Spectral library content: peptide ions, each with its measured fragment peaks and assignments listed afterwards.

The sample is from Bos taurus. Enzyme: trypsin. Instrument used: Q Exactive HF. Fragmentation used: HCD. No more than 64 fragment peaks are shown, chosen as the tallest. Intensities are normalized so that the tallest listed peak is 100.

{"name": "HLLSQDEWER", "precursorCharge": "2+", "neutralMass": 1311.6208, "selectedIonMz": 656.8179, "peakList": [[1062.482, 100, "y8"], [223.155, 80, "a2"], [110.072, 77, "imm H"], [251.150, 63, "b2"], [957.534, 62], [949.399, 45, "y7"], [175.119, 39, "y1"], [1175.568, 37, "y9"], [543.281, 30], [430.244, 29], [1086.574, 27], [660.364, 25], [818.402, 23], [346.225, 20, "b3-H2O"], [200.139, 18], [129.102, 18], [648.351, 18], [155.082, 17], [619.283, 17, "y4"], [183.113, 17, "int LS-H2O"], [201.124, 15, "int LS"], [173.128, 14, "int LS-CO"], [228.135, 14], [147.113, 13], [1085.567, 13], [909.419, 12], [988.502, 12], [120.081, 11], [339.167, 11, "b6-NH3++"], [759.440, 11], [446.233, 10], [227.482, 10], [629.321, 9], [242.152, 8], [559.319, 8], [182.129, 8], [136.075, 8], [1113.517, 8], [171.076, 8], [169.133, 7], [211.109, 7], [528.278, 7], [199.108, 7], [178.134, 7], [210.125, 7], [638.346, 7], [181.098, 7], [159.091, 6, "imm W"], [575.315, 6], [1068.567, 6], [690.347, 6], [234.147, 6], [197.130, 6], [490.242, 6, "y3"], [234.124, 6], [862.371, 6, "y6"], [171.111, 6], [860.483, 5], [286.104, 5], [460.288, 5], [258.145, 5], [371.154, 5], [325.185, 5], [254.151, 5]]}
Reliability: very strong